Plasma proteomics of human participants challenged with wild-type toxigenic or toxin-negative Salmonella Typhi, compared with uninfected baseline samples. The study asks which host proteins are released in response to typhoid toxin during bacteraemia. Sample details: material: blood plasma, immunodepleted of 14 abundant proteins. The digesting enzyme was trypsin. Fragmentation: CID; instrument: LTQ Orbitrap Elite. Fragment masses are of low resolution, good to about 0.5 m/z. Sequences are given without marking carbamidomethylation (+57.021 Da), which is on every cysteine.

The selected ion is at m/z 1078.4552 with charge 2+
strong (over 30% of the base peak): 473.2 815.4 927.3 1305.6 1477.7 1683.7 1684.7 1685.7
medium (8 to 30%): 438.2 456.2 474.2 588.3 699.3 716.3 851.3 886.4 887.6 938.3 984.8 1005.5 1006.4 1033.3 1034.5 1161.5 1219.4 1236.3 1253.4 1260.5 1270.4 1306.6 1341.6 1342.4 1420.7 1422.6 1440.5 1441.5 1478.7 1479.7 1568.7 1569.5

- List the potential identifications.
  GMDSCKGDSGGAFAVQDPNDK, probability 99%

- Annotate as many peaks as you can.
  y(4)-NH3 456.2
y(4) 473.2
y(4) 13C 474.2
y(5) 588.3
y(6)-NH3 699.3
y(6) 716.3
y(7) 815.4
b(8) 851.3
y(8) 886.4
y(8) 13C 887.6
y(18)++ 927.3
b(9) 938.3
b(20)++ 1005.5
y(11) 1161.5
b(13)-NH3 1253.4
b(13) 1270.4
y(13) 1305.6
y(13) 13C 1306.6
b(14) 1341.6
b(14) 13C 1342.4
y(14) 1420.7
b(15)-H2O 1422.6
b(15) 1440.5
b(15) 13C 1441.5
y(15) 1477.7
y(15) 13C 1478.7
b(16) 1568.7
b(16) 13C 1569.5
b(17) 1683.7
b(17) 13C 1684.7

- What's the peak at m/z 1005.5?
  Peak m/z 1005.5 -> b(20)++: the first 20 residues (GMDSCKGDSGGAFAVQDPND), charge 2+.